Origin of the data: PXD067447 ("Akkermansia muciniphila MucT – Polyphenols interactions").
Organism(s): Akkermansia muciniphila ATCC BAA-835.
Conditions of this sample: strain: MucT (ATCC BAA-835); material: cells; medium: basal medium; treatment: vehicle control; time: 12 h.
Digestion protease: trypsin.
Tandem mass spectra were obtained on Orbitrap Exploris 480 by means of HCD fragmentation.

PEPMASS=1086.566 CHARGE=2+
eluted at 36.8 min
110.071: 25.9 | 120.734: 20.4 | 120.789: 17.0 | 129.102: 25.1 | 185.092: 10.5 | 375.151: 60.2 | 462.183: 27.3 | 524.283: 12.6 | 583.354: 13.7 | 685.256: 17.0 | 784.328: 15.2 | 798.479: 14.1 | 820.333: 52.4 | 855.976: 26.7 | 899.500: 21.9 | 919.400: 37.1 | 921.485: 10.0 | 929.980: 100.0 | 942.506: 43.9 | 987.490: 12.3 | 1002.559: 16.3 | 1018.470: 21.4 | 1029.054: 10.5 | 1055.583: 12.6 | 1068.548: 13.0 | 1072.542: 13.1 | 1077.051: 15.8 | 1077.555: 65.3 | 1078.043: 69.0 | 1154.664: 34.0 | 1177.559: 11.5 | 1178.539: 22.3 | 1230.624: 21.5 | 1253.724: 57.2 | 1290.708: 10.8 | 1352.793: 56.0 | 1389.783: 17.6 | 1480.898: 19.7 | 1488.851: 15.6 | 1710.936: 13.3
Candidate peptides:
1. VVDIRPFDLVVVKDDSPSGD (99%)
PTMs: none
Theoretical neutral mass: 2171.1110 Da
Share of listed intensity explained: 72%
Cleavages seen: 11 of 19
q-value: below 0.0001
Protein: NfeD-like C-terminal domain-containing protein (Amuc_1624, B2UM00)
Protein positions: 459-478
Ion assignments:
110.071: 25.9 [unknown] | 120.734: 20.4 [unknown] | 120.789: 17.0 [unknown] | 129.102: 25.1 [unknown] | 185.092: 10.5 [internal-SP] | 375.151: 60.2 [y4] | 462.183: 27.3 [y5] | 524.283: 12.6 [unknown] | 583.354: 13.7 [b5] | 685.256: 17.0 [unknown] | 784.328: 15.2 [unknown] | 798.479: 14.1 [unknown] | 820.333: 52.4 [y8] | 855.976: 26.7 [b15++] | 899.500: 21.9 [b16++] | 919.400: 37.1 [y9] | 921.485: 10.0 [unknown] | 929.980: 100.0 [y17++] | 942.506: 43.9 [b8] | 987.490: 12.3 [y18++] | 1002.559: 16.3 [unknown] | 1018.470: 21.4 [y10] | 1029.054: 10.5 [unknown] | 1055.583: 12.6 [b9] | 1068.548: 13.0 [unknown] | 1072.542: 13.1 [unknown] | 1077.051: 15.8 [unknown] | 1077.555: 65.3 [prec-H2O++] | 1078.043: 69.0 [prec-NH3++] | 1154.664: 34.0 [b10] | 1177.559: 11.5 [unknown] | 1178.539: 22.3 [unknown] | 1230.624: 21.5 [y12] | 1253.724: 57.2 [b11] | 1290.708: 10.8 [unknown] | 1352.793: 56.0 [b12] | 1389.783: 17.6 [unknown] | 1480.898: 19.7 [b13] | 1488.851: 15.6 [unknown] | 1710.936: 13.3 [b15]